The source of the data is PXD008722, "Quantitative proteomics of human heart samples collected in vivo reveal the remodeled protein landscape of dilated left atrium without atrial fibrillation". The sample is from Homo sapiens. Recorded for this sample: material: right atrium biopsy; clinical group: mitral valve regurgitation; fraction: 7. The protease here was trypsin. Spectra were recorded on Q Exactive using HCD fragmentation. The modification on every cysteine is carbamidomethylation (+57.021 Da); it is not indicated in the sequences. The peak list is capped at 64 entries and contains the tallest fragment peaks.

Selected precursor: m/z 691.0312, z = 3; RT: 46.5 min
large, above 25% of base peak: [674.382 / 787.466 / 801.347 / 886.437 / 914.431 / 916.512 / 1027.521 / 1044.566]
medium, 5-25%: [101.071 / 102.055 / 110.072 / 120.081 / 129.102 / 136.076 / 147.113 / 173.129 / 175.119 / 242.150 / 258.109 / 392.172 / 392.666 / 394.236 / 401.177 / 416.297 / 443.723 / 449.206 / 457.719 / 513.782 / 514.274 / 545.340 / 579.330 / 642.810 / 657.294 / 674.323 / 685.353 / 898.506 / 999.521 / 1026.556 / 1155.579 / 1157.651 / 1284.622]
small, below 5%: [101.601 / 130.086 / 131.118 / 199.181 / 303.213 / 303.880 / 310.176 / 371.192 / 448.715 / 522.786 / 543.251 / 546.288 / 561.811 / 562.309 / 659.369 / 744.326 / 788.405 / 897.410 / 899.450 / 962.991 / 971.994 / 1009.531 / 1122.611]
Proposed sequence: GAREENSGLLQELEELRK (near certain)
Modified residues: none | Chemical formula: C86H147N27O32 | Monoisotopic mass: 2070.0705 Da | Error: +0.6 ppm | Share of listed intensity explained: 87% | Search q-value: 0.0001 | Protein: CAP-Gly domain-containing linker protein 1 (CLIP1, P30622) | Location: 1060-1077 | Species: Homo sapiens | Neutral mass: 2070.072 Da | Residues whose order the peaks leave open: G1-E5
Fragment annotation:
101.071	a2
102.055	imm E
129.102	y1-H2O
130.086	y1-NH3
147.113	y1
242.150	LQ internal
258.109	QE internal
303.213	y2
371.192	LQE internal
392.172	b8-H2O 2+
392.666	b8-NH3 2+
394.236	y6 2+
401.177	b8 2+
416.297	y3
448.715	b9-H2O 2+
449.206	b9-NH3 2+
457.719	b9 2+
513.782	y8-H2O 2+
514.274	y8-NH3 2+
522.786	y8 2+
543.251	b5
545.340	y4
579.330	y9 2+
642.810	b12 2+
657.294	b6
674.382	y5
685.353	p-NH3 3+
744.326	b7
787.466	y6
801.347	b8
886.437	a9
897.410	b9-NH3
898.506	y7-H2O
914.431	b9
916.512	y7
962.991	b17 2+
999.521	a10
1026.556	y8-H2O
1027.521	b10
1044.566	y8
1155.579	b11
1157.651	y9
1284.622	b12